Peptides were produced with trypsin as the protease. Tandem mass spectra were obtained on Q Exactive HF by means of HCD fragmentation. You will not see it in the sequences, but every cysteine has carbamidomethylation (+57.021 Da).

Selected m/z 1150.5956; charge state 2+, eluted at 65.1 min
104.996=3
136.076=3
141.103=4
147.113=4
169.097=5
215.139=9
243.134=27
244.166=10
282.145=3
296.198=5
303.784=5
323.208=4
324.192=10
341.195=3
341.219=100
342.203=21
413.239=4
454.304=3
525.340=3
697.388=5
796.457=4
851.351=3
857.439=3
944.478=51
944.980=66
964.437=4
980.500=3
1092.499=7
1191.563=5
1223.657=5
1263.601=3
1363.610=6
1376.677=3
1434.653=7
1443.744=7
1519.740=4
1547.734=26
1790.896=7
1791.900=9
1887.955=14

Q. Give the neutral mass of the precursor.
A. Multiplying (m/z − 1.00728) by 2 gives a neutral mass of 2299.177 Da.

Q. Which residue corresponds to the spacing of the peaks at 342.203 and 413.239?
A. Between the peaks lies a gap of 71.036, matching alanine (A), for which the residue mass is 71.037.

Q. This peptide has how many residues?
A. 22 residues long.

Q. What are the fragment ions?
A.
y(3)+ 341.219
y(18)++ isotope 944.980
y(18)++ 944.478
b(2)+ 243.134
b(3)+ 342.203
y(18)+ 1887.955
y(2)+ 244.166
b(3)-H2O+ 324.192
a(2)+ 215.139
y(17)+ isotope 1791.900
y(14)+ 1443.744
y(17)+ 1790.896
y(12)+ 1223.657
y(7)+ 697.388
AP internal 169.097
y(3)-H2O+ 323.208
y(8)+ 796.457
b(4)+ 413.239
AP-CO internal 141.103
y(1)+ 147.113
b(8)+ 857.439
imm. Y 136.076
y(5)+ 525.340
PPS internal 282.145
b(13)+ 1376.677
y(4)+ 454.304
b(12)+ 1263.601

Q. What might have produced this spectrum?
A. ELVAPPSYGYGELQVGDAIPPK
Confidence: 0.99